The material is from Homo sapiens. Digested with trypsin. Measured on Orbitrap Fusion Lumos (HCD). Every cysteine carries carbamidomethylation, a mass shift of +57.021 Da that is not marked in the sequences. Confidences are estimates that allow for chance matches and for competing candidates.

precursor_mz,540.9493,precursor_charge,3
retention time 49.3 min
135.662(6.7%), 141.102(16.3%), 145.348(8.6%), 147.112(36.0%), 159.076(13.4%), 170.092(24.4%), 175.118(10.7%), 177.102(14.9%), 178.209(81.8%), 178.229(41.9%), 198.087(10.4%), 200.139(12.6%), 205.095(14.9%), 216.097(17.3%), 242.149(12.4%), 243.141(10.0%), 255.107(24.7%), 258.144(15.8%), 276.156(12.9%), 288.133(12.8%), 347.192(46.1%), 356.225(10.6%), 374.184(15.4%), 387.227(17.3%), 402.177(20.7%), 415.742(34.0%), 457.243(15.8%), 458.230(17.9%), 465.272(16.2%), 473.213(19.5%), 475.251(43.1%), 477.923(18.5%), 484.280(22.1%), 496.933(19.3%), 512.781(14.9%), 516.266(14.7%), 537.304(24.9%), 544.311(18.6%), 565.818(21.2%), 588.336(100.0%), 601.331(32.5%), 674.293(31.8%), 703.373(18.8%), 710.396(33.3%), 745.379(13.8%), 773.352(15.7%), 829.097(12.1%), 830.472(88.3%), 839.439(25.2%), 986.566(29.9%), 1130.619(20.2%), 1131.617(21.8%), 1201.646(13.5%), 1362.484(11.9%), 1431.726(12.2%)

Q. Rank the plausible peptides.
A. GGTGFAGSGVK(gg)LQAEK (prob. 0.99)

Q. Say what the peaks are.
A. y1 at 147.11, internal-GT at 159.08, internal-GF-CO at 177.10, b3-H2O at 198.09, internal-GF at 205.10, b3 at 216.10, internal-LQ at 242.15, b4-H2O at 255.11, y2-H2O at 258.14, y2 at 276.16, y3 at 347.19, b5-H2O at 402.18, y6^2+ at 415.74, y4-H2O at 457.24, y4-NH3 at 458.23, y7^2+ at 465.27, b6-H2O at 473.21, y4 at 475.25, y9^2+ at 537.30, y10^2+ at 565.82, y5 at 588.34, y11^2+ at 601.33, b9-H2O at 674.29, y13^2+ at 703.37, y14-NH3^2+ at 745.38, b10-H2O at 773.35, y6 at 830.47, y8 at 986.57, y10 at 1130.62, y10 isotope at 1131.62, y11 at 1201.65

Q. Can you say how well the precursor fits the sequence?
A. We calculate m/z 540.9495, so the error is -0.4 ppm.